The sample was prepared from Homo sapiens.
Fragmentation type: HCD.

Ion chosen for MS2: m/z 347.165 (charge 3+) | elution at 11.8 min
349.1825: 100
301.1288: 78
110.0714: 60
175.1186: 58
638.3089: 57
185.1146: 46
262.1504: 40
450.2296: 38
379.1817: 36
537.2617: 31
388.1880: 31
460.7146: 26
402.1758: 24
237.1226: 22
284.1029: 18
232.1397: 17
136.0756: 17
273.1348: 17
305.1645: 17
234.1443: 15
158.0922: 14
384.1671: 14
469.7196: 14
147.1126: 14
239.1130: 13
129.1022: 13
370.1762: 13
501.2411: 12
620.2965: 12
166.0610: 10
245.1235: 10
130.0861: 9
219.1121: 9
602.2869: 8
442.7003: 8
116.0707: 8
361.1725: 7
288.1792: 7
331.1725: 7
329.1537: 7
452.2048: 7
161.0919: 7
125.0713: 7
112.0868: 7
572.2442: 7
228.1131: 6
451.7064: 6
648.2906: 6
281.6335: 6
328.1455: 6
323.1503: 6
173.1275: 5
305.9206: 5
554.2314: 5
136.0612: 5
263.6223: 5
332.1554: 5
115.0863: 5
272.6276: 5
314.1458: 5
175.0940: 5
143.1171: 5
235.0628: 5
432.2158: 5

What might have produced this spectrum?
1) TYHTSTSSR, 99%

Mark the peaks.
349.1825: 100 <y3+>
301.1288: 78 <int(YH)>
110.0714: 60 <immonium H>
175.1186: 58 <y1+>
638.3089: 57 <y6+>
185.1146: 46 <unassigned>
262.1504: 40 <y2+>
450.2296: 38 <y4+>
379.1817: 36 <y7-H2O++>
537.2617: 31 <y5+>
388.1880: 31 <y7++>
460.7146: 26 <y8-H2O++>
402.1758: 24 <b3+>
237.1226: 22 <a2+>
284.1029: 18 <unassigned>
232.1397: 17 <unassigned>
136.0756: 17 <immonium Y>
273.1348: 17 <int(YH-CO)>
305.1645: 17 <unassigned>
234.1443: 15 <unassigned>
158.0922: 14 <y1-NH3+>
384.1671: 14 <b3-H2O+>
469.7196: 14 <y8++>
147.1126: 14 <unassigned>
239.1130: 13 <int(HT)>
129.1022: 13 <unassigned>
370.1762: 13 <unassigned>
501.2411: 12 <unassigned>
620.2965: 12 <y6-H2O+>
166.0610: 10 <unassigned>
245.1235: 10 <y2-NH3+>
130.0861: 9 <unassigned>
219.1121: 9 <unassigned>
602.2869: 8 <unassigned>
442.7003: 8 <unassigned>
116.0707: 8 <unassigned>
361.1725: 7 <unassigned>
288.1792: 7 <unassigned>
331.1725: 7 <y3-H2O+>
329.1537: 7 <unassigned>
452.2048: 7 <unassigned>
161.0919: 7 <unassigned>
125.0713: 7 <unassigned>
112.0868: 7 <immonium R-NH3>
572.2442: 7 <b5-H2O+>
228.1131: 6 <unassigned>
451.7064: 6 <unassigned>
648.2906: 6 <unassigned>
281.6335: 6 <unassigned>
328.1455: 6 <unassigned>
323.1503: 6 <unassigned>
173.1275: 5 <unassigned>
305.9206: 5 <unassigned>
554.2314: 5 <unassigned>
136.0612: 5 <unassigned>
263.6223: 5 <unassigned>
332.1554: 5 <y3-NH3+>
115.0863: 5 <unassigned>
272.6276: 5 <unassigned>
314.1458: 5 <unassigned>
175.0940: 5 <y3++>
143.1171: 5 <unassigned>
235.0628: 5 <unassigned>
432.2158: 5 <y4-H2O+>